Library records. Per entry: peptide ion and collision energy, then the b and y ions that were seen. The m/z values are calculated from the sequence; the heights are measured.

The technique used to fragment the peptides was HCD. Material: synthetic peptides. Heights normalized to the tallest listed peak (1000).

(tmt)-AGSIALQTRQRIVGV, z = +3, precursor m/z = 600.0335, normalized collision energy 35
118.0863: 66 y_1
175.1077: 264 y_2
274.1761: 88 y_3
301.2073: 132 b_1
358.2288: 44 b_2
387.2602: 22 y_4
445.2608: 209 b_3
464.7880: 66 y_8^2
543.3613: 55 y_5
558.3448: 428 b_4
564.3403: 165 b_9^2
585.3593: 220 y_10^2
628.3696: 132 b_10^2
629.3820: 1000 b_5
671.4199: 165 y_6
677.4199: 44 y_12^2
720.9359: 33 y_13^2
742.4661: 264 b_6
749.4467: 220 y_14^2
762.9622: 33 b_12^2
870.5247: 55 b_7

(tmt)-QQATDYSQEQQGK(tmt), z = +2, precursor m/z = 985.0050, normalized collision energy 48
358.2288: 1000 b_1
376.2757: 190 y_1
433.2972: 350 y_2
486.2874: 660 b_2
557.3245: 230 b_3
561.3558: 130 y_3
658.3721: 100 b_4
689.4144: 60 y_4
773.3991: 430 b_5
818.4570: 30 y_5
936.4624: 50 b_6
946.5155: 10 y_6
1023.4944: 40 b_7
1033.5476: 20 y_7
1151.5530: 20 b_8

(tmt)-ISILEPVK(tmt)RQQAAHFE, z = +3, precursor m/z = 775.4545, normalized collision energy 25
148.0604: 30 y_1
295.1288: 60 y_2
343.2543: 120 b_1
430.2863: 30 b_2
432.1878: 120 y_3
503.2249: 30 y_4
543.3704: 30 b_3
656.4544: 30 b_4
669.9417: 30 b_8^2
747.9922: 50 b_9^2
770.4333: 1000 y_11^2
785.4970: 290 b_5
812.0215: 30 b_10^2
876.0508: 40 b_11^2
891.4966: 40 y_13^2
911.5694: 50 b_12^2
947.0880: 110 b_13^2
991.5547: 150 y_15^2
1015.6174: 50 b_14^2

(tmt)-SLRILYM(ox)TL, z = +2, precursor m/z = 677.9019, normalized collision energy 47
132.1019: 428 y_1
233.1496: 667 y_2
317.2022: 857 b_1
350.2394: 476 b_4^2
406.7814: 809 b_5^2
430.2863: 1000 b_2
488.3131: 524 b_6^2
586.3874: 381 b_3
699.4715: 143 b_4
812.5555: 238 b_5
975.6189: 286 b_6

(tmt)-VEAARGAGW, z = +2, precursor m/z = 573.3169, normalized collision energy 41
205.0972: 560 y_1
262.1186: 710 y_2
329.2386: 540 b_1
333.1557: 40 y_3
378.7319: 330 b_5^2
390.1772: 50 y_4
407.2426: 50 b_6^2
442.7612: 50 b_7^2
458.2812: 940 b_2
471.2719: 80 b_8^2
529.3184: 1000 b_3
546.2783: 80 y_5
600.3555: 740 b_4
688.3525: 570 y_7
817.3951: 440 y_8

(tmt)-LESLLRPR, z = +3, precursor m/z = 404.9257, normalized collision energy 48
136.5895: 20 y_2^2
175.1190: 900 y_1
214.6400: 10 y_3^2
271.1821: 50 y_4^2
272.1717: 860 y_2
327.7241: 30 y_5^2
343.2543: 900 b_1
371.2401: 100 y_6^2
428.2728: 20 y_3
435.7614: 50 y_7^2
471.3027: 60 b_6^2
472.2969: 1000 b_2
559.3289: 440 b_3
672.4130: 40 b_4
741.4730: 20 y_6
870.5156: 10 y_7

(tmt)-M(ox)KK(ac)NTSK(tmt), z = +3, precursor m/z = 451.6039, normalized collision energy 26
253.1539: 30 b_2^2
282.6814: 20 y_3^2
338.2067: 1000 b_3^2
376.2757: 530 y_1
395.2281: 410 b_4^2
424.7556: 160 y_5^2
445.7520: 410 b_5^2
463.3078: 930 y_2
505.3006: 420 b_2
564.3555: 620 y_3
675.4061: 100 b_3
678.3984: 460 y_4
789.4490: 40 b_4

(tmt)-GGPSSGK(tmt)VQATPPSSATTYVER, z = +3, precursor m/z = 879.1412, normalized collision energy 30
175.1190: 100 y_1
287.1917: 20 b_1
304.1616: 10 y_2
344.2131: 20 b_2
403.2299: 20 y_3
515.3083: 60 b_7^2
555.7749: 10 y_10^2
564.8425: 120 b_8^2
604.3013: 270 y_11^2
615.3300: 10 b_5
628.8718: 200 b_9^2
664.3903: 290 b_10^2
714.9142: 1000 b_11^2
763.4406: 10 b_12^2
768.3887: 20 y_6
839.4258: 20 y_7
898.9990: 20 b_15^2
926.4578: 20 y_8
934.5175: 30 b_16^2
985.0414: 30 b_17^2
1011.0469: 20 y_17^2
1013.4898: 20 y_9
1035.5652: 30 b_18^2
1110.5426: 90 y_10
1117.0969: 30 b_19^2
1146.6053: 40 y_20^2
1166.6311: 30 b_20^2
1175.1160: 30 y_21^2
1207.5953: 620 y_11
1231.1523: 90 b_21^2
1308.6431: 100 y_12
1327.7734: 30 b_10
1379.6802: 70 y_13
1428.8210: 90 b_11
1507.7388: 50 y_14

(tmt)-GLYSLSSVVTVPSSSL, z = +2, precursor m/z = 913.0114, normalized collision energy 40
132.1019: 80 y_1
219.1339: 260 y_2
287.1917: 160 b_1
306.1660: 70 y_3
393.1980: 60 y_4
400.2757: 350 b_2
490.2508: 630 y_5
563.3391: 500 b_3
650.3711: 1000 b_4
763.4551: 520 b_5
850.4872: 470 b_6
937.5192: 760 b_7
1036.5876: 340 b_8
1135.6560: 210 b_9
1236.7037: 90 b_10

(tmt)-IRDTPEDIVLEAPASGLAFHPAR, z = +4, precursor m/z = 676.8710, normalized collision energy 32
175.1190: 76 y_1
240.6375: 61 y_4^2
307.6948: 30 b_3^2
314.1717: 61 y_5^2
343.2088: 273 y_3
343.2543: 15 b_1
349.6903: 61 y_6^2
358.2186: 15 b_4^2
406.2323: 45 y_7^2
434.7430: 45 y_8^2
478.2591: 106 y_9^2
480.2677: 182 y_4
528.7798: 288 b_7^2
562.3040: 318 y_11^2
585.3218: 273 b_8^2
597.8226: 61 y_12^2
614.3823: 45 b_3
627.3362: 303 y_5
634.8560: 651 b_9^2
662.3439: 45 y_13^2
691.3981: 515 b_10^2
698.3733: 379 y_6
718.8859: 30 y_14^2
755.9194: 1000 b_11^2
768.4201: 15 y_15^2
788.0917: 15 b_20^3
791.4379: 1000 b_12^2
811.4573: 91 y_7
820.4426: 15 b_21^3
839.9643: 15 b_13^2
868.4788: 197 y_8
875.4828: 76 b_14^2
918.9988: 30 b_15^2
946.9969: 15 y_18^2
947.5096: 227 b_16^2
955.5108: 242 y_9
1004.0516: 45 b_17^2
1026.5480: 136 y_10
1039.5702: 61 b_18^2
1056.5522: 30 b_7
1113.1044: 30 b_19^2
1123.6007: 212 y_11
1169.6364: 30 b_8
1194.6378: 30 y_12
1268.7048: 45 b_9
1510.8314: 15 b_11
1581.8685: 30 b_12

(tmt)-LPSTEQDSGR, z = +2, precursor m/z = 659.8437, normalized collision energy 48
175.1190: 470 y_1
232.1404: 90 y_2
319.1725: 1000 y_3
343.2543: 450 b_1
434.1994: 60 y_4
440.3070: 20 b_2
527.3391: 60 b_3
562.2579: 100 y_5
628.3867: 60 b_4
691.3005: 30 y_6
757.4293: 40 b_5
792.3483: 30 y_7
879.3802: 40 y_8
976.4330: 130 y_9

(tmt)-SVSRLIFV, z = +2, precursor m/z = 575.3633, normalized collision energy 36
118.0863: 54 y_1
265.1547: 676 y_2
317.2022: 243 b_1
330.2055: 1000 b_4^2
378.2387: 243 y_3
386.7476: 270 b_5^2
416.2707: 243 b_2
443.2896: 514 b_6^2
516.8238: 406 b_7^2
734.4559: 297 y_6
772.4879: 135 b_5
833.5244: 297 y_7
885.5719: 135 b_6

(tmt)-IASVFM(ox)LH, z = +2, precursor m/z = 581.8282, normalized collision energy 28
156.0768: 1000 y_1
269.1608: 240 y_2
343.2543: 60 b_1
414.2914: 50 b_2
416.1962: 50 y_3
501.3234: 60 b_3
563.2646: 40 y_4
600.3918: 260 b_4
747.4603: 430 b_5
749.3651: 10 y_6
820.4022: 60 y_7
894.4957: 630 b_6
1007.5797: 820 b_7